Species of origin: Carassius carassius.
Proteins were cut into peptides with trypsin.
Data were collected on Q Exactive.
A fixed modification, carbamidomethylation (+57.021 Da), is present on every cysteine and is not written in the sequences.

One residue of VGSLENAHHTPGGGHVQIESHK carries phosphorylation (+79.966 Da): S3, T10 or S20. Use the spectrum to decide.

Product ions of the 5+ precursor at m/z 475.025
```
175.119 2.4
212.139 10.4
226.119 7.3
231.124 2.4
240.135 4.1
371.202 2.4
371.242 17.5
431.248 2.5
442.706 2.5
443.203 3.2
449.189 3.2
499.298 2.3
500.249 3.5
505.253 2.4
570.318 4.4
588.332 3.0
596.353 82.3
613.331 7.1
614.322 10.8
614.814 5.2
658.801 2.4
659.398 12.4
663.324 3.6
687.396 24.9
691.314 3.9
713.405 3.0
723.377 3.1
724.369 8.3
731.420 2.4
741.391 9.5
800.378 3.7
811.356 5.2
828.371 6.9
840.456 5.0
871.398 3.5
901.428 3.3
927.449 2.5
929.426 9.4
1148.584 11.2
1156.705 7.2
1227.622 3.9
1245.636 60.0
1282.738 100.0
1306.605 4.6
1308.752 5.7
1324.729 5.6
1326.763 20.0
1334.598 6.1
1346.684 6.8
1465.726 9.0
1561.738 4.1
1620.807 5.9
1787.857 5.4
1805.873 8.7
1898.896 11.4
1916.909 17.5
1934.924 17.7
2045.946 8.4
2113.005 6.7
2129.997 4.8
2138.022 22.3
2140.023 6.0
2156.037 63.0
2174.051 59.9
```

Result: site S3, VGS[Phospho]LENAHHTPGGGHVQIESHK. Localization to S3 is in line with y13 at 1346.684, y17 at 1805.873 and y18 at 1934.924; localization to T10 is not. y11 at 1148.584, y12 at 1245.636 and y18 at 1934.924 can be explained by S3 but not by S20.

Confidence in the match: 98%
Peak identities: 371.202: y3, 500.249: y4, 613.331: y5, 741.391: y6, 840.456: y7, 1148.584: y11, 1245.636: y12, 1346.684: y13, 1620.807: y15, 1805.873: y17, 1934.924: y18, 723.377: y6-H2O, 724.369: y6-NH3, 1227.622: y12-H2O, 614.322: y12-H2O(2+), 614.814: y12-NH3(2+), 1465.726: y14-H2O, 1787.857: y17-H2O, 1916.909: y18-H2O, 2174.051: y21-H3PO4, 226.119: b3-H3PO4, 927.449: b9-H3PO4, 505.253: int(PGGGHV)